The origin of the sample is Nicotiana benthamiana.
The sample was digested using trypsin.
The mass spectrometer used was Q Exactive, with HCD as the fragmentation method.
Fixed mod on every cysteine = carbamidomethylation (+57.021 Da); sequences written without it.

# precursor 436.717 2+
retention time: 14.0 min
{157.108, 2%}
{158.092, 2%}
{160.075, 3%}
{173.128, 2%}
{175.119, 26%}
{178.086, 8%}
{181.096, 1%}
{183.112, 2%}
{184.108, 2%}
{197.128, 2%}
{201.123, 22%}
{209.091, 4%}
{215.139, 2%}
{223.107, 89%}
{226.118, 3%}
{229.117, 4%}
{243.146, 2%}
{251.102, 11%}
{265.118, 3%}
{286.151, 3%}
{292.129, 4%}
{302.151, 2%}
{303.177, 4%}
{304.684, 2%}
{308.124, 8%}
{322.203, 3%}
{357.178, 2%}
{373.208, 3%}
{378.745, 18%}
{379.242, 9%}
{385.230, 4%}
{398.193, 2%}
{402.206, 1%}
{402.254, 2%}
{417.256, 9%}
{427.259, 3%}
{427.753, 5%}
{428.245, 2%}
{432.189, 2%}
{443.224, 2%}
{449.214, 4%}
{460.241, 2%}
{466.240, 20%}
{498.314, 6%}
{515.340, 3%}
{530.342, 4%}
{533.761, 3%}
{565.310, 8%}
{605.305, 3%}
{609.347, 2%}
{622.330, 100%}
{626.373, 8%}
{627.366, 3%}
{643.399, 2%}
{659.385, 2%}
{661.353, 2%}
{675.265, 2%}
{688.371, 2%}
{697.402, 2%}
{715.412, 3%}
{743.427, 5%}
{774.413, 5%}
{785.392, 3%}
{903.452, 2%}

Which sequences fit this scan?
SYGVYQR - high

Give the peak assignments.
y5 622.330
a2 223.107
y1 175.119
y3 466.240
b2 251.102
b3 308.124
y4 565.310
y3-NH3 449.214
int(YQ) 292.129
y2 303.177
y2-NH3 286.151
y6 785.392
y5-NH3 605.305
y1-NH3 158.092
y1-H2O 157.108
Likely co-fragmented peptide: NKYEDEINKR/3 at m/z 436.89, with b2 243.146, y3 417.256, y4 530.342, y5 659.385, y6 774.413, y7 903.452